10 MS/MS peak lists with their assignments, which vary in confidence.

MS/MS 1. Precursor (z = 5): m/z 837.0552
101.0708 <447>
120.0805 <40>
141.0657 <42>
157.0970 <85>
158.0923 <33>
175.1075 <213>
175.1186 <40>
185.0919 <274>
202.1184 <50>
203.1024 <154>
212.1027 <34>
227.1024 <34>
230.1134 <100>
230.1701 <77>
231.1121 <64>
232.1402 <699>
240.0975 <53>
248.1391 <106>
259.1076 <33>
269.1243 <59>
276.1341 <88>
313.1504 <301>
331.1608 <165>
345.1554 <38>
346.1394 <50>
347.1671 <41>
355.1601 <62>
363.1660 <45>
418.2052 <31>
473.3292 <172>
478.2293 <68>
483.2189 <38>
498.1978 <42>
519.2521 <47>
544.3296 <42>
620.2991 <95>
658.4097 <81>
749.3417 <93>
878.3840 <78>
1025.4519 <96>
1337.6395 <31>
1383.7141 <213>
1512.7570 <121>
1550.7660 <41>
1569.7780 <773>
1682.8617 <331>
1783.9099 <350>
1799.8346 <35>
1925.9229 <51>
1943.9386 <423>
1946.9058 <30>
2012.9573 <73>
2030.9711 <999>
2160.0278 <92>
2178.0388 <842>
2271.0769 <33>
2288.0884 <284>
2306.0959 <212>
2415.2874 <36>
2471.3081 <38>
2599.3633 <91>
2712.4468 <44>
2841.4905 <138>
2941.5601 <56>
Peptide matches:
#1 (tmt)-HLEEQEGQLK(tmt)HLEQQQGQLEVPEQQVGQPK(tmt) with an M+2 precursor 55%
Measured neutral mass: 4180.240 Da (M+2 peak)
Fragment ions:
y(2) +PK(tmt): 473.33
y(4) +GQ: 658.41
b(17): 2471.31
b(18) +Q: 2599.36
b(19) +L: 2712.45
b(20) +E: 2841.49
imm. Q: 101.07
intact tag: 230.17

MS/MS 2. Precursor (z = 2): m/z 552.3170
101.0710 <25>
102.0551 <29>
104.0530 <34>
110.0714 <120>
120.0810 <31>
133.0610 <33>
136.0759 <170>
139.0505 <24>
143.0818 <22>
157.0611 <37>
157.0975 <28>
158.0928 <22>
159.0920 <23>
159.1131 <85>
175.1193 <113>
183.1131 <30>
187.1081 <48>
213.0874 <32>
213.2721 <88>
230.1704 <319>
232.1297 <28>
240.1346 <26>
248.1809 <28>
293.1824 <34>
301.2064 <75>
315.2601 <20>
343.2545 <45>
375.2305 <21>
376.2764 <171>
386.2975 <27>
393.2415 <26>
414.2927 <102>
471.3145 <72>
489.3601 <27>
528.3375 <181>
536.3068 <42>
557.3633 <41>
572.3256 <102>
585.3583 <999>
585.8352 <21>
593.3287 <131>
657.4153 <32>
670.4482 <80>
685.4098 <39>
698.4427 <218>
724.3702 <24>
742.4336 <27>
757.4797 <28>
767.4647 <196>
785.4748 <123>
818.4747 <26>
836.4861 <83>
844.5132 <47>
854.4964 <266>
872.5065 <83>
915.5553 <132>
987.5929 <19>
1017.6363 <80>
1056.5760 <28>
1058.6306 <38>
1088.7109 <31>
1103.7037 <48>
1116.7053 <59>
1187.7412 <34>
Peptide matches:
#1 (tmt)-AIGGGLSSVGG 99%
Precursor mass error: +0.8 ppm | Measured neutral mass: 1102.619 Da | Specificity: one end was not made by the enzyme
Fragment ions:
y(2) +GG: 133.06
y(3) +V: 232.13
b(1) +(tmt)-A: 301.21
b(2) +I: 414.29
b(3) +G: 471.31
b(4) +G: 528.34
b(5) +G: 585.36
b(6) +L: 698.44
b(7) +S: 785.47
b(8) +S: 872.51
b(7)-18: 767.46
b(8)-18: 854.50
a(2): 386.30
a(5): 557.36
a(6): 670.45
a(7): 757.48
a(8): 844.51
VG internal: 157.10
SV-28 internal: 159.11
SV internal: 187.11
intact tag: 230.17

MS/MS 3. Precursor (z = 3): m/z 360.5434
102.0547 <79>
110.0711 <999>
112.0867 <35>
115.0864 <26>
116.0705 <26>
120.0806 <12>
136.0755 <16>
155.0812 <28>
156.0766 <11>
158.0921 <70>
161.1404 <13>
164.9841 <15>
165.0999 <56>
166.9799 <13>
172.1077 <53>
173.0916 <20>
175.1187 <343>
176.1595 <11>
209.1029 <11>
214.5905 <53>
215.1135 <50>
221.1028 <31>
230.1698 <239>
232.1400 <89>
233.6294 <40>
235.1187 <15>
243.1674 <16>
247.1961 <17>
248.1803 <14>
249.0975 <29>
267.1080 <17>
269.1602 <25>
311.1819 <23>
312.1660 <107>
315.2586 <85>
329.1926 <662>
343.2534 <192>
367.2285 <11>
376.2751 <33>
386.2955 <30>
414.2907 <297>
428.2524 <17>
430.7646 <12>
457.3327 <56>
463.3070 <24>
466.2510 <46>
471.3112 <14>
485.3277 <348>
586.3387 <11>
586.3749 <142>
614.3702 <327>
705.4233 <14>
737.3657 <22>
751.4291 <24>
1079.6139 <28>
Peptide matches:
#1 (tmt)-LAAEHPGR 99%
Precursor mass error: -0.2 ppm | From protein: Periplakin (PPL, O60437) | Measured neutral mass: 1078.608 Da | Specificity: one end was not made by the enzyme
Fragment ions:
y(1) +R: 175.12
y(2) +G: 232.14
y(3) +P: 329.19
y(3)^2: 165.10
y(4) +H: 466.25
y(4)^2: 233.63
y(7) +AAE: 737.37
b(1) +(tmt)-L: 343.25
b(2) +A: 414.29
b(3) +A: 485.33
b(4) +E: 614.37
b(5) +H: 751.43
y(1)-17: 158.09
y(2)-17: 215.11
y(3)-18: 311.18
y(3)-17: 312.17
a(1): 315.26
a(2): 386.30
a(3): 457.33
a(4): 586.37
precursor: 1079.61
PG internal: 155.08
HP internal: 235.12
EH-18 internal: 249.10
EH internal: 267.11
imm. E: 102.05
imm. H: 110.07
imm. R-17: 112.09
intact tag: 230.17

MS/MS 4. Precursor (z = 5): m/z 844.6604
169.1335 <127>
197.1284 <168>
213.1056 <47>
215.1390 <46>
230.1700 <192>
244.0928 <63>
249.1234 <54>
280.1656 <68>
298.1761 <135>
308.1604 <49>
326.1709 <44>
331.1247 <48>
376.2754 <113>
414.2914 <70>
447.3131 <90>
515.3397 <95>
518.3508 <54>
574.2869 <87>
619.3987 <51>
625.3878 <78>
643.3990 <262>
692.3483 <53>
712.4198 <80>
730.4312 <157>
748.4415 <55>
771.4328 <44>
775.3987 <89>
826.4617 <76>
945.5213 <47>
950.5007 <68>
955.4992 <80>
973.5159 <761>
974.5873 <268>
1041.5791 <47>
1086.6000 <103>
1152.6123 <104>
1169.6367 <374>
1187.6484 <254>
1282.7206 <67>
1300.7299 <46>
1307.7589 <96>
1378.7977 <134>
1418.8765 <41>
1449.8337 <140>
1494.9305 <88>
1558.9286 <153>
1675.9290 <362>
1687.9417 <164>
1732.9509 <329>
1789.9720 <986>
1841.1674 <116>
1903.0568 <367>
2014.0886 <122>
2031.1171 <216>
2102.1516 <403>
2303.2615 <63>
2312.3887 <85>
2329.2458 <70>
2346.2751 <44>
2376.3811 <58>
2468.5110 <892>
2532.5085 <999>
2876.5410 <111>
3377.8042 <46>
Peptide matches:
#1 (tmt)-LATQSNEITIPVTFESRAQ(deam)LGGPEAAK(tmt)SDETAAK(tmt) 70%
#2 (tmt)-LATQSNEITIPVTFESRAQLGGPEAAK(tmt)SDETAAK(tmt) with an M+1 precursor 15%
From protein: Heat shock protein beta-1 (HSPB1, P04792) | Measured neutral mass: 4218.266 Da
Fragment ions for the leading candidate:
y(1) +K(tmt): 376.28
y(2) +A: 447.31
y(3) +A: 518.35
y(4) +T: 619.40
y(5) +E: 748.44
y(7) +SD: 950.50
y(8) +K(tmt): 1307.76
y(9) +A: 1378.80
y(10) +A: 1449.83
y(12) +PE: 1675.93
y(13) +G: 1732.95
y(14) +G: 1789.97
y(15) +L: 1903.06
y(19): 2346.28
b(2) +(tmt)-LA: 414.29
b(3) +T: 515.34
b(4) +Q: 643.40
b(5) +S: 730.43
b(7) +NE: 973.52
b(8) +I: 1086.60
b(9) +T: 1187.65
b(10) +I: 1300.73
y(16)-18: 2014.09
y(19)-17: 2329.25
b(4)-18: 625.39
b(5)-18: 712.42
b(6)-18: 826.46
b(7)-18: 955.50
b(9)-18: 1169.64
b(10)-18: 1282.72
a(7): 945.52
PV-28 internal: 169.13
PV internal: 197.13
IT internal: 215.14
NE internal: 244.09
TF internal: 249.12
PVT-18 internal: 280.17
PVT internal: 298.18
SNE internal: 331.12
PVTFE internal: 574.29
intact tag: 230.17

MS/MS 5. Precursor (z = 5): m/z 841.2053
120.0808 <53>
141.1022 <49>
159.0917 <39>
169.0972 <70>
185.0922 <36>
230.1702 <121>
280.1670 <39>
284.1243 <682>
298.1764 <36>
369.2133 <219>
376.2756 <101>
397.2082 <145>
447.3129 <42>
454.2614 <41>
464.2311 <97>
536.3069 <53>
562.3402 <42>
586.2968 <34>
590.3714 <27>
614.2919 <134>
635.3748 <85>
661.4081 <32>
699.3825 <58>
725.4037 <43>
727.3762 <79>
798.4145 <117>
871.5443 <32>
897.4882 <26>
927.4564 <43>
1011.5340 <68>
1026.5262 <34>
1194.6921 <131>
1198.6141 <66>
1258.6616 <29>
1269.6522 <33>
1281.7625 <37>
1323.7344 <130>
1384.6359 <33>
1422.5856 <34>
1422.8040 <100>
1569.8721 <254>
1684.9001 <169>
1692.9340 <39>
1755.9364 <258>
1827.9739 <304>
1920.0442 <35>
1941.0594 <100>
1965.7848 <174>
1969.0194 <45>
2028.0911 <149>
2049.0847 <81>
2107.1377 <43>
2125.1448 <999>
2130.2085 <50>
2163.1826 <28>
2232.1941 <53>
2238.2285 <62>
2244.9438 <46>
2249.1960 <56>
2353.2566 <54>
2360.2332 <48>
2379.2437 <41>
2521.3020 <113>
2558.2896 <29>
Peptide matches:
#1 (tmt)-SHC(cam)IAEVENDEMPADLPSLAADFVESK(tmt)DVC(cam)K(tmt) + a calcium ion in place of two protons (+37.947 Da) (site open) 90%
From protein: Albumin (ALB, P02768) | Measured neutral mass: 4200.990 Da
Fragment ions:
y(1) +K(tmt): 376.28
y(2) +C(cam): 536.31
y(3) +V: 635.37
y(6) +SK(tmt)D: 1194.69
y(7) +E: 1323.73
y(8) +V: 1422.80
y(9) +F: 1569.87
y(10) +D: 1684.90
y(11) +A: 1755.94
b(2) +(tmt)-SH: 454.26
b(3) +C(cam): 614.29
b(4) +I: 727.38
b(5) +A: 798.41
b(6) +E: 927.46
b(6)^2: 464.23
b(7) +V: 1026.53
b(10) +END(ca): 1422.59
b(15): 1965.78
b(18)-18: 2244.94
a(3): 586.30
a(4): 699.38
LPS-18 internal: 280.17
PAD internal: 284.12
LPS internal: 298.18
PSLA internal: 369.21
PADL internal: 397.21
imm. F: 120.08
intact tag: 230.17

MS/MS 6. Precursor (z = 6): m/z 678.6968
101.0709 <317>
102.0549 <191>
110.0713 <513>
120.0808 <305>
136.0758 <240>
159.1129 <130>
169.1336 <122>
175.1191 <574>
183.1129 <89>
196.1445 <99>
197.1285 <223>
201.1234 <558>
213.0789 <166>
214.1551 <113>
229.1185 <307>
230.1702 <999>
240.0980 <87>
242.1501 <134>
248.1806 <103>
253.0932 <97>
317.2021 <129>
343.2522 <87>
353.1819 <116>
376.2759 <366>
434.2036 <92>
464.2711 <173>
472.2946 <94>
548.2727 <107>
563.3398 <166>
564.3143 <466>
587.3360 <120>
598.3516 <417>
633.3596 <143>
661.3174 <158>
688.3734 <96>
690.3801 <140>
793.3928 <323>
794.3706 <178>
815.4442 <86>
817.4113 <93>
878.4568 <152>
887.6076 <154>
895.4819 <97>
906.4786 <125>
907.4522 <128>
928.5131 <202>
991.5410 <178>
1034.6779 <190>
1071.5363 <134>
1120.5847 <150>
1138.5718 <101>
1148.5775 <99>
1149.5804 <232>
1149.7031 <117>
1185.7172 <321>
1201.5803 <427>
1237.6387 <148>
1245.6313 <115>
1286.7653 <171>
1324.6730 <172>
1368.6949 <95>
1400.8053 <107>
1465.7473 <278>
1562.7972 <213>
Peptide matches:
#1 (tmt)-LESEETMVLEAHDAQGDVPVTVTVHDFPGK(tmt)K(tmt) with an M+1 precursor 90%
From protein: Complement C3 (C3, P01024) | Measured neutral mass: 4066.137 Da (M+1 peak)
Fragment ions:
y(1) +K(tmt): 376.28
y(4) +PGK(tmt): 887.61
y(5) +F: 1034.68
y(6) +D: 1149.70
y(7) +H: 1286.77
b(1) +(tmt)-L: 343.25
b(2) +E: 472.29
b(4) +SE: 688.37
b(5) +E: 817.41
b(8) +TMV: 1148.58
imm. Q: 101.07
imm. E: 102.05
imm. H: 110.07
imm. F: 120.08
intact tag: 230.17
b(8) iso1: 1149.58

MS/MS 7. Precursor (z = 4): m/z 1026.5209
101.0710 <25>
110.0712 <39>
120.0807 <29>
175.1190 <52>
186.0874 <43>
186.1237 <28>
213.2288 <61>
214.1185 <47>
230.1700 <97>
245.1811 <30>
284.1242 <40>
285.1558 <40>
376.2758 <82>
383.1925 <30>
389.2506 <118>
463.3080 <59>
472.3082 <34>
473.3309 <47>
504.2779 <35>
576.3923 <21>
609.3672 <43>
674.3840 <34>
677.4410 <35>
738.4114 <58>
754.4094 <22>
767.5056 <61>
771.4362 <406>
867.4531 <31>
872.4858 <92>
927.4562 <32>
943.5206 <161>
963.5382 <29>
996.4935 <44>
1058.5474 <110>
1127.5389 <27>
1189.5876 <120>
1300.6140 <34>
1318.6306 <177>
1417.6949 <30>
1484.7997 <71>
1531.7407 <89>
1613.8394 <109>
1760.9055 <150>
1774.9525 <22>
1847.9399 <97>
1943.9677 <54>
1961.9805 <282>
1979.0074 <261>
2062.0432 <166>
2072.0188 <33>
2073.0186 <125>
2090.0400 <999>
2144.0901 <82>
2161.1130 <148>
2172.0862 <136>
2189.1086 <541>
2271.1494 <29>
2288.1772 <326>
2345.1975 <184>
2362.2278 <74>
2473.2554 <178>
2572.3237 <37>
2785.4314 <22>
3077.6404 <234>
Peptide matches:
#1 K(tmt)NHEEEMK(tmt)EFSNQVVGQVNVEMDATPGIDLTR 99%
Precursor mass error: +1.0 ppm | From protein: Keratin, type I cytoskeletal 13 (KRT13, P13646) | Measured neutral mass: 4102.054 Da
Fragment ions:
y(1) +R: 175.12
y(3) +LT: 389.25
y(4) +D: 504.28
y(6) +GI: 674.38
y(7) +P: 771.44
y(8) +T: 872.49
y(9) +A: 943.52
y(10) +D: 1058.55
y(11) +M: 1189.59
y(12) +E: 1318.63
y(13) +V: 1417.69
y(14) +N: 1531.74
b(2) +K(tmt)N: 472.31
b(3) +H: 609.37
b(4) +E: 738.41
b(5) +E: 867.45
b(6) +E: 996.49
b(7) +M: 1127.54
b(8) +K(tmt): 1484.80
b(9) +E: 1613.84
b(10) +F: 1760.91
b(11) +S: 1847.94
b(12) +N: 1961.98
b(13) +Q: 2090.04
b(14) +V: 2189.11
b(15) +V: 2288.18
b(16) +G: 2345.20
b(17) +Q: 2473.26
b(18) +V: 2572.32
b(20) +NV: 2785.43
y(3)-18^2: 186.12
y(7)-17: 754.41
y(12)-18: 1300.61
b(12)-18: 1943.97
b(13)-18: 2072.02
b(13)-17: 2073.02
b(14)-17: 2172.09
b(15)-17: 2271.15
a(13): 2062.04
a(14): 2161.11
GQ internal: 186.09
VN internal: 214.12
VGQ internal: 285.16
PGID internal: 383.19
imm. Q: 101.07
imm. H: 110.07
imm. F: 120.08
intact tag: 230.17

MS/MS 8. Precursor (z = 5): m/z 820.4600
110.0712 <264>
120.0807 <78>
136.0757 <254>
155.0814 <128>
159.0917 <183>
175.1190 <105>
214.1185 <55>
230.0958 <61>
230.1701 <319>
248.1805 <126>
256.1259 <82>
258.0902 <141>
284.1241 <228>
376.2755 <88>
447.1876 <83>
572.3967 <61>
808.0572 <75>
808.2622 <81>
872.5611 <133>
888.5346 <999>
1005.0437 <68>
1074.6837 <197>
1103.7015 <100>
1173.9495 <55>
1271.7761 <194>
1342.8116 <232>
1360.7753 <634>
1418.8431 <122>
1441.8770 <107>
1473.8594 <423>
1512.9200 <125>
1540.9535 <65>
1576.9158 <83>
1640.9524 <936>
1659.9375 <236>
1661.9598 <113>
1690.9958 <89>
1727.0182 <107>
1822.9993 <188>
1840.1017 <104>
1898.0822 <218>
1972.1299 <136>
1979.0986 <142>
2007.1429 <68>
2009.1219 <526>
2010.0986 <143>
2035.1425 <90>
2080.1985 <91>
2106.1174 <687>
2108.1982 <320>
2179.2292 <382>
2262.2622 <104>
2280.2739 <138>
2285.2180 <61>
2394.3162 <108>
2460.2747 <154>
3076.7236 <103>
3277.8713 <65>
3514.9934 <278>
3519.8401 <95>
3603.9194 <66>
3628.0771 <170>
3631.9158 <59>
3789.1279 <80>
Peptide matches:
#1 (tmt)-K(tmt)VADALTNAVAHVDDM(ox)PNALSALSDLHAHK(tmt)LR with an M+1 precursor 85%
#2 (tmt)-K(tmt)VADALTNAVAHVDDMP(ox)NALSALSDLHAHK(tmt)LR with an M+1 precursor 5%
From protein: Hemoglobin subunit alpha (HBA1, P69905) | Measured neutral mass: 4097.264 Da (M+1 peak)
Fragment ions for the leading candidate:
y(1) +R: 175.12
y(7): 1103.70
y(10) +LSD: 1418.84
y(12) +SA: 1576.92
y(16): 1972.13
b(4): 872.56
b(8): 1271.78
b(9) +A: 1342.81
b(10) +V: 1441.88
b(11) +A: 1512.92
b(15): 1979.10
y(19)-64: 2285.22
imm. H: 110.07
intact tag: 230.17

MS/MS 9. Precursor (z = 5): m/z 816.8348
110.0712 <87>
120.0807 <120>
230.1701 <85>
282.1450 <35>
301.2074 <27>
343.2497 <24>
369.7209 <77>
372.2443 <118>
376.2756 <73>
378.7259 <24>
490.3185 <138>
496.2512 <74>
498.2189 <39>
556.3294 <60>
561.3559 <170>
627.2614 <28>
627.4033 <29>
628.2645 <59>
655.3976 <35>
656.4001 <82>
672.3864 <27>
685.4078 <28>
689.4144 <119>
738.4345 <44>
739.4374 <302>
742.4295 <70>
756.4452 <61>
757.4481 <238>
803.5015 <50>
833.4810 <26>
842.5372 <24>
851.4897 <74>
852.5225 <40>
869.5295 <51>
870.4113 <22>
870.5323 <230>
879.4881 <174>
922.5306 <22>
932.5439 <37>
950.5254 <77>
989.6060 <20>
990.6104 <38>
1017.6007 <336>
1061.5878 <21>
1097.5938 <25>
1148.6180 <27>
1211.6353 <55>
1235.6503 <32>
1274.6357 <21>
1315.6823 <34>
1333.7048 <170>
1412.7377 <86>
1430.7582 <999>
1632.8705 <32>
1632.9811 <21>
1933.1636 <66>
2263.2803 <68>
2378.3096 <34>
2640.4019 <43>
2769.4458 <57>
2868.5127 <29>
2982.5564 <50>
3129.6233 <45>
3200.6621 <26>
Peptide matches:
#1 (tmt)-ILNN(deam)GHAFNVEFDDSQDK(tmt)AVLK(tmt)GGPLDGTYR with an M+1 precursor 80%
#2 (tmt)-ILN(deam)NGHAFNVEFDDSQDK(tmt)AVLK(tmt)GGPLDGTYR with an M+1 precursor 10%
From protein: Carbonic anhydrase 2 (CA2, P00918) | Measured neutral mass: 4079.138 Da (M+1 peak)
Fragment ions for the leading candidate:
y(4): 496.25
y(14): 1933.16
y(17) +SQD: 2263.28
y(18) +D: 2378.31
y(20) +FD: 2640.40
y(21) +E: 2769.45
y(22) +V: 2868.51
y(23) +N: 2982.56
y(24) +F: 3129.62
y(25) +A: 3200.66
b(4): 685.41
b(5) +G: 742.43
b(6) +H: 879.49
b(7) +A: 950.53
b(8) +F: 1097.59
b(9) +N: 1211.64
a(6): 851.49
a(7): 922.53
QDK(tmt)A internal: 672.39
imm. H: 110.07
imm. F: 120.08
intact tag: 230.17

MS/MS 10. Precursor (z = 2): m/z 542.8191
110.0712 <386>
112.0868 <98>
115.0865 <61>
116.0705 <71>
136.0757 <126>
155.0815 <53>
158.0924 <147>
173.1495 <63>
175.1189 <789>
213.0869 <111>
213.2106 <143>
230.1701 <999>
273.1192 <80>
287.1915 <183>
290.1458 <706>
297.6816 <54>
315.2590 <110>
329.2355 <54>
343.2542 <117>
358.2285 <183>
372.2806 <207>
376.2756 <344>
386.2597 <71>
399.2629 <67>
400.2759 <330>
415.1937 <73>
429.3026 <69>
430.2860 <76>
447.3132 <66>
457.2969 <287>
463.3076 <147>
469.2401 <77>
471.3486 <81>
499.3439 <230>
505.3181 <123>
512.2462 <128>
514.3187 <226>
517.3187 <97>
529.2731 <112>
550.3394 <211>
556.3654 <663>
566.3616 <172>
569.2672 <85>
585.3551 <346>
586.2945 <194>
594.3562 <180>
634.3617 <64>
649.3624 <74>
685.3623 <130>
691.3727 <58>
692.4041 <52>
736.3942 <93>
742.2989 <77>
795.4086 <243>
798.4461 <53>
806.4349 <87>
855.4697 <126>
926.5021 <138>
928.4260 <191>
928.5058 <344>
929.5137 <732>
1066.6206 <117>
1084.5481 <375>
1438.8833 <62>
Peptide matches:
#1 (tmt)-GLVGPP(ox)GSR 75%
Measured neutral mass: 1083.624 Da
Fragment ions:
y(1) +R: 175.12
y(5): 529.27
y(6) +G: 586.29
y(7) +V: 685.36
y(8) +L: 798.45
b(1) +(tmt)-G: 287.19
b(2) +L: 400.28
b(3) +V: 499.34
b(4) +G: 556.37
y(1)-17: 158.09
y(4)-17: 415.19
y(5)-17: 512.25
y(6)-17: 569.27
a(2): 372.28
a(3): 471.35
imm. R-17: 112.09
intact tag: 230.17

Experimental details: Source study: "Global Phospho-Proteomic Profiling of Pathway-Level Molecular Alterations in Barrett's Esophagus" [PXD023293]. The sample is from Homo sapiens. The peptides come from proteins digested with trypsin. Which instrument? Q Exactive HF-X. The software merged each recognised isotope cluster into one peak at charge 1.